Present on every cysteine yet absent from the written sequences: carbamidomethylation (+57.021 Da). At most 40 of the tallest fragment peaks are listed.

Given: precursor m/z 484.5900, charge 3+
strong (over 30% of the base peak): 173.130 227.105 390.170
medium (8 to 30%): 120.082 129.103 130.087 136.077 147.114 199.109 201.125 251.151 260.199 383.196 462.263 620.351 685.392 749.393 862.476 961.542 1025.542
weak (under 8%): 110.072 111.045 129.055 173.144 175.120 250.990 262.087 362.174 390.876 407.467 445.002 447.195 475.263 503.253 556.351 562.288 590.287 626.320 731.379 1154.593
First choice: SLPEYLENM(ox)VIK
Conf.: firm
Runners-up: n/a
Modifications: oxidation on M9
Theoretical neutral mass: 1450.7378 Da
Source protein: THO complex subunit 1 (THOC1, Q96FV9)
Residues: 517-528
Labelled peaks:
* 147.114 = y1 +K
* 260.199 = y2 +I
* 620.351 = y5 +NM(ox)V
* 749.393 = y6 +E
* 862.476 = y7 +L
* 1025.542 = y8 +Y
* 1154.593 = y9 +E
* 626.320 = y10^2 +P
* 201.125 = b2 +SL
* 590.287 = b5 +PEY
* 129.103 = y1-H2O
* 130.087 = y1-NH3
* 556.351 = y5-CH4SO
* 685.392 = y6-CH4SO
* 731.379 = y6-H2O
* 961.542 = y8-CH4SO
* 173.130 = a2
* 562.288 = a5
* 199.109 = int(PE-CO)
* 227.105 = int(PE)
* 262.087 = int(NM(ox))
* 390.170 = int(PEY)
* 503.253 = int(LPEY)
* 136.077 = imm(Y)

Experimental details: This sample is of Homo sapiens origin. Enzymatic digestion was performed using trypsin. Fragmentation used: HCD.